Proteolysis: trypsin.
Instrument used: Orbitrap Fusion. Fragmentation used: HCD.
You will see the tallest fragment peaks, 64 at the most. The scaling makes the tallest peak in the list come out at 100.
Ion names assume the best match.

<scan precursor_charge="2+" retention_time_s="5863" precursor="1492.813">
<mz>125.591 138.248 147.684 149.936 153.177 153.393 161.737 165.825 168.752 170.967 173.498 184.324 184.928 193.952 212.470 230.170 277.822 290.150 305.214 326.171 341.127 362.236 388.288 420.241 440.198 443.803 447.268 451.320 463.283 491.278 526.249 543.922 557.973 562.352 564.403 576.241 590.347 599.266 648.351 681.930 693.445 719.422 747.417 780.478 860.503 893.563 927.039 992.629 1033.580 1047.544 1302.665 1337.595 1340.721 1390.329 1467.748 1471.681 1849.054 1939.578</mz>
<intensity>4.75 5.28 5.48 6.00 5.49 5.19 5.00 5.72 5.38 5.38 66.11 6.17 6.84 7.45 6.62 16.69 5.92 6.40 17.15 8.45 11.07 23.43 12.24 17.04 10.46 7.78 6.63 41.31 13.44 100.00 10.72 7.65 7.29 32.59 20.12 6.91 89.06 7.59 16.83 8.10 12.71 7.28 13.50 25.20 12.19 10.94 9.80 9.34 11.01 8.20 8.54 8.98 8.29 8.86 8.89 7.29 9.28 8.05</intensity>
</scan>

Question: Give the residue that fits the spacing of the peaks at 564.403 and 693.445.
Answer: Difference 129.042, in line with glutamate (E) (residue mass 129.043).

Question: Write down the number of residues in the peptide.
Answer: 22 amino acid residues.

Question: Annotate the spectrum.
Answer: y1 +K(+304.21) 451.320 | y2 +L 564.403 | y3 +E 693.445 | y4 +S 780.478 | y5 +L 893.563 | y6 +V 992.629 | b1 +(+304.21)-G 362.236 | b2 +E 491.278 | b3 +V 590.347 | b7 1047.544 | b11 1467.748 | b10-H2O 1302.665 | a2 463.283 | a3 562.352 | EVP internal 326.171 | PLDEA internal 526.249 | tag ion 305.214

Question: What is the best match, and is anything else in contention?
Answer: (+304.21)-GEVPC(+57.02)TVTTAFPLDEAVLSELK(+304.21) [0.99]

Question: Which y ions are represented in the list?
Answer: y1, y2, y3, y4, y5 and y6.